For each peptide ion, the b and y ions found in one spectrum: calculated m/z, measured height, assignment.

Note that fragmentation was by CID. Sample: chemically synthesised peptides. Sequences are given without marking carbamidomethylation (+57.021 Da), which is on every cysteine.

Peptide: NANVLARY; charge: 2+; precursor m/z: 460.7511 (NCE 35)
182.0812 | 85 <y1> / 186.0873 | 30 <b2> / 300.1302 | 16 <b3> / 311.1896 | 3 <y5 2+> / 338.1823 | 23 <y2>
368.2110 | 5 <y6 2+> / 370.2141 | 93 <b7 2+> / 399.1987 | 59 <b4> / 403.7296 | 9 <y7 2+> / 409.2194 | 42 <y3>
512.2827 | 21 <b5> / 522.3035 | 100 <y4> / 583.3198 | 8 <b6> / 621.3719 | 42 <y5> / 735.4148 | 62 <y6>
739.4210 | 82 <b7> / 806.4519 | 14 <y7>

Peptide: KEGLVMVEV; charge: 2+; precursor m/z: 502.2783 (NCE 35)
247.1288 | 21 <y2> / 258.1448 | 2 <b2> / 346.1973 | 9 <y3> / 379.2175 | 6 <b7 2+> / 428.2504 | 14 <b4>
443.7388 | 68 <b8 2+> / 477.2377 | 23 <y4> / 527.3188 | 30 <b5> / 576.3062 | 8 <y5> / 658.3593 | 21 <b6>
757.4277 | 100 <b7> / 886.4703 | 50 <b8>

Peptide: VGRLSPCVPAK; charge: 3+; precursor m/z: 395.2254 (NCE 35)
147.1128 | 5 <y1> / 157.0972 | 1 <b2> / 158.1050 | 2 <y3 2+> / 207.6392 | 3 <y4 2+> / 213.6448 | 3 <b4 2+>
218.1499 | 2 <y2> / 257.1608 | 13 <b5 2+> / 287.6545 | 1 <y5 2+> / 305.6872 | 12 <b6 2+> / 313.1983 | 3 <b3>
315.2027 | 67 <y3> / 336.1809 | 100 <y6 2+> / 379.6969 | 6 <y7 2+> / 385.7025 | 78 <b7 2+> / 414.2711 | 39 <y4>
426.2823 | 7 <b4> / 435.2367 | 52 <b8 2+> / 436.2390 | 2 <y8 2+> / 483.7631 | 3 <b9 2+> / 513.3143 | 54 <b5>
514.2895 | 17 <y9 2+> / 519.2817 | 9 <b10 2+> / 542.8002 | 44 <y10 2+> / 574.3018 | 18 <y5> / 671.3545 | 33 <y6>
770.3978 | 11 <b7> / 869.4662 | 2 <b8>

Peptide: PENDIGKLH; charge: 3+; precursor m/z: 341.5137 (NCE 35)
156.0768 | 5 <y1> / 199.1315 | 3 <y3 2+> / 227.1026 | 11 <b2> / 269.1608 | 5 <y2> / 284.1843 | 58 <y5 2+>
397.2558 | 3 <y3> / 398.7192 | 5 <y7 2+> / 434.2322 | 3 <b8 2+> / 454.2773 | 100 <y4> / 456.1725 | 65 <b4>
463.2405 | 11 <y8 2+> / 569.2566 | 1 <b5>

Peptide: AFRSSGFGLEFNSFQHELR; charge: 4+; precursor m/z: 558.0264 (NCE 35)
175.1190 | 1 <y1> / 277.6559 | 2 <y4 2+> / 288.2030 | 3 <y2> / 303.6534 | 1 <b6 2+> / 341.6852 | 2 <y5 2+>
375.2139 | 2 <b3> / 377.1876 | 5 <b7 2+> / 393.1965 | 2 <y9 3+> / 405.6983 | 7 <b8 2+> / 415.2194 | 4 <y6 2+>
417.2456 | 1 <y3> / 436.2107 | 5 <y10 3+> / 458.7354 | 9 <y7 2+> / 462.2459 | 31 <b4> / 473.9054 | 17 <y11 3+>
492.9125 | 21 <y12 3+> / 515.7569 | 19 <y8 2+> / 526.7616 | 25 <b10 2+> / 541.9353 | 13 <y13 3+> / 549.2780 | 23 <b5>
589.2911 | 100 <y9 2+> / 589.9531 | 16 <y15 3+> / 600.2958 | 7 <b11 2+> / 606.2994 | 6 <b6> / 618.9638 | 1 <y16 3+>
653.8124 | 80 <y10 2+> / 657.3173 | 2 <b12 2+> / 670.9976 | 6 <y17 3+> / 682.3631 | 2 <y5> / 700.8333 | 3 <b13 2+>
710.3544 | 19 <y11 2+> / 720.0203 | 3 <y18 3+> / 738.8651 | 40 <y12 2+> / 753.3679 | 17 <b7> / 810.3893 | 17 <b8>
812.3994 | 3 <y13 2+> / 829.4315 | 1 <y6> / 840.9101 | 1 <y14 2+> / 923.4734 | 6 <b9> / 1052.5160 | 1 <b10>

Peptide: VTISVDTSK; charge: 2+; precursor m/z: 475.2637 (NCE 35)
201.1234 | 34 <b2> / 314.2074 | 1 <b3> / 335.1925 | 4 <y3> / 375.2056 | 15 <y7 2+> / 401.2395 | 6 <b4>
425.7295 | 3 <y8 2+> / 450.2195 | 9 <y4> / 500.3079 | 2 <b5> / 549.2878 | 15 <y5> / 615.3348 | 2 <b6>
636.3199 | 55 <y6> / 749.4039 | 100 <y7> / 803.4146 | 1 <b8> / 850.4517 | 9 <y8>

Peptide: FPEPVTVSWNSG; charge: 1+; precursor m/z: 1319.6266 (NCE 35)
374.1711 | 2 <b3> / 463.1936 | 6 <y4> / 471.2238 | 4 <b4> / 550.2256 | 4 <y5> / 570.2922 | 16 <b5>
649.2940 | 6 <y6> / 671.3399 | 12 <b6> / 750.3417 | 9 <y7> / 770.4083 | 52 <b7> / 857.4404 | 19 <b8>
946.4629 | 79 <y9> / 1043.5197 | 39 <b9> / 1075.5055 | 100 <y10> / 1157.5626 | 45 <b10> / 1172.5582 | 48 <y11>
1244.5946 | 15 <b11>

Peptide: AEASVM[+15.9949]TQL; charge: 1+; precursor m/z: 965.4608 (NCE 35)
359.1561 | 8 <b4> / 361.2082 | 4 <y3> / 458.2245 | 13 <b5> / 508.2436 | 65 <y4> / 605.2599 | 27 <b6>
607.3120 | 16 <y5> / 694.3440 | 17 <y6> / 706.3076 | 22 <b7> / 765.3811 | 51 <y7> / 834.3662 | 100 <b8>
894.4237 | 4 <y8>

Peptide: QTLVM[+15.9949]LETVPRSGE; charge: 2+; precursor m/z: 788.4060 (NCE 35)
343.1976 | 2 <b3> / 442.2660 | 2 <b4> / 448.2150 | 3 <y4> / 494.2589 | 2 <y9 2+> / 545.2678 | 100 <y5>
567.7766 | 2 <y10 2+> / 589.3014 | 3 <b5> / 617.3108 | 2 <y11 2+> / 642.8527 | 7 <b11 2+> / 644.3362 | 12 <y6>
673.8528 | 7 <y12 2+> / 686.3687 | 5 <b12 2+> / 702.3855 | 5 <b6> / 714.8794 | 33 <b13 2+> / 724.3767 | 18 <y13 2+>
745.3839 | 16 <y7> / 831.4280 | 3 <b7> / 874.4265 | 11 <y8> / 932.4758 | 6 <b8> / 987.5106 | 11 <y9>
1031.5442 | 24 <b9> / 1128.5969 | 1 <b10> / 1134.5459 | 12 <y10> / 1233.6144 | 3 <y11> / 1346.6985 | 2 <y12>

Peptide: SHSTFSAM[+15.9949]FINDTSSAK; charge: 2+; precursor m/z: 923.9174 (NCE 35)
305.1819 | 4 <y3> / 312.1302 | 11 <b3> / 392.2140 | 6 <y4> / 413.1779 | 4 <b4> / 491.7456 | 2 <y9 2+>
493.2617 | 43 <y5> / 506.7133 | 2 <b9 2+> / 560.2463 | 19 <b5> / 608.2886 | 19 <y6> / 620.2768 | 2 <b11 2+>
647.2784 | 17 <b6> / 717.8321 | 11 <y13 2+> / 718.3155 | 28 <b7> / 722.3315 | 79 <y7> / 728.3141 | 4 <b13 2+>
768.3560 | 2 <y14 2+> / 811.8719 | 6 <y15 2+> / 835.4156 | 43 <y8> / 850.8647 | 4 <b16 2+> / 865.3509 | 53 <b8>
880.4014 | 11 <y16 2+> / 982.4840 | 66 <y9> / 1012.4193 | 28 <b9> / 1125.5034 | 51 <b10> / 1129.5194 | 60 <y10>
1200.5565 | 43 <y11> / 1239.5463 | 23 <b11> / 1287.5885 | 100 <y12> / 1354.5732 | 43 <b12> / 1434.6570 | 43 <y13>
1455.6208 | 9 <b13> / 1535.7046 | 66 <y14> / 1542.6530 | 6 <b14> / 1622.7367 | 98 <y15> / 1629.6849 | 4 <b15>
1700.7220 | 6 <b16>

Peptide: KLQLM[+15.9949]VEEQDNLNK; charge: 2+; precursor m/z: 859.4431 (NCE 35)
242.1863 | 5 <b2> / 261.1557 | 12 <y2> / 370.2449 | 10 <b3> / 374.2398 | 19 <y3> / 429.7413 | 5 <b7 2+>
430.7090 | 3 <y7 2+> / 483.3289 | 19 <b4> / 488.2827 | 88 <y4> / 494.2626 | 3 <b8 2+> / 495.2303 | 3 <y8 2+>
558.2919 | 3 <b9 2+> / 603.3097 | 29 <y5> / 615.8054 | 5 <b10 2+> / 618.2823 | 5 <y10 2+> / 630.3643 | 17 <b5>
672.8268 | 12 <b11 2+> / 674.8243 | 7 <y11 2+> / 729.4327 | 97 <b6> / 731.3682 | 69 <y6> / 738.8536 | 12 <y12 2+>
786.3903 | 29 <b13 2+> / 795.3956 | 88 <y13 2+> / 987.5179 | 41 <b8> / 989.4534 | 76 <y8> / 1088.5219 | 74 <y9>
1115.5765 | 29 <b9> / 1230.6035 | 100 <b10> / 1235.5573 | 47 <y10> / 1344.6464 | 21 <b11> / 1348.6414 | 41 <y11>
1457.7305 | 43 <b12> / 1476.6998 | 16 <y12> / 1571.7734 | 14 <b13> / 1589.7839 | 12 <y13>

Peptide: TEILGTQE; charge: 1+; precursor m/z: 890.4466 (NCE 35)
276.1190 | 7 <y2> / 344.1816 | 17 <b3> / 377.1667 | 12 <y3> / 434.1881 | 35 <y4> / 457.2657 | 21 <b4>
514.2871 | 12 <b5> / 547.2722 | 100 <y5> / 615.3348 | 58 <b6> / 660.3563 | 81 <y6> / 743.3934 | 93 <b7>